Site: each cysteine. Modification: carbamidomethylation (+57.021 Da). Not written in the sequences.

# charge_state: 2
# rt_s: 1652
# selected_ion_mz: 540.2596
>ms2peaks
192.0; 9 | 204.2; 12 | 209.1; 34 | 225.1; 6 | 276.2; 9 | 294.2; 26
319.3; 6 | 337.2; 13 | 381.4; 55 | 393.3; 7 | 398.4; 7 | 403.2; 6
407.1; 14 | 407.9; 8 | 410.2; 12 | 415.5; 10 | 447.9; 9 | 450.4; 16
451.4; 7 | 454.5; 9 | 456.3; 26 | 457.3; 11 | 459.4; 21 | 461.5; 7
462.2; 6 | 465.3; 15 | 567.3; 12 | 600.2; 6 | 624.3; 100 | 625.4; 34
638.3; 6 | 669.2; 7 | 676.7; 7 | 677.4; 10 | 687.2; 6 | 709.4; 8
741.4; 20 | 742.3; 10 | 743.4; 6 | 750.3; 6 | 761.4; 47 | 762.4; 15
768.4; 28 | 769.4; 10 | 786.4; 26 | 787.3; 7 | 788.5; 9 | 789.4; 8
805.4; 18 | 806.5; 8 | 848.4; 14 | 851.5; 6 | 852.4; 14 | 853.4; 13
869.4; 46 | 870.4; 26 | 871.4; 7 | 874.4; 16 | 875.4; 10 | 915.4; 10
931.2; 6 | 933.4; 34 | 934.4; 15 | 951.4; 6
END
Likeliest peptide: SGSSHGSSVFK 0.99
PTMs: none; Molecular formula: C45H70N14O17; Cleavages seen: 8 of 10; Source protein: histidine kinase (B9G79_03745, A0A1Z3N5I0); Protein's organism: Bdellovibrio bacteriovorus; Observed mass: 1078.505 Da
Peak annotations: 204.2 -> a_3+, 276.2 -> y_2-H2O+, 294.2 -> y_2+, 319.3 -> b_4+, 381.4 -> y_7++, 393.3 -> y_3+, 456.3 -> b_5+, 457.3 -> b_5+ 13C, 462.2 -> y_4-H2O+, 567.3 -> y_5+, 600.2 -> b_7+, 624.3 -> y_6+, 625.4 -> y_6+ 13C, 669.2 -> b_8-H2O+, 687.2 -> b_8+, 761.4 -> y_7+, 762.4 -> y_7+ 13C, 768.4 -> b_9-H2O+, 769.4 -> b_9-H2O+ 13C, 786.4 -> b_9+, 787.3 -> b_9+ 13C, 848.4 -> y_8+, 915.4 -> b_10-H2O+, 933.4 -> b_10+, 934.4 -> b_10+ 13C

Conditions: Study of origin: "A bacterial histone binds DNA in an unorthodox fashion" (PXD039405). Conditions of this sample: organism: Bdellovibrio bacteriovorus; material: cells; extract: sucrose gradient top fraction (soluble cytosolic proteins); method: LTQ Orbitrap Velos, CID, 120 min stepped gradient. Protease used: trypsin. Fragmented using CID. Expect fragment mass errors of up to 0.5 m/z.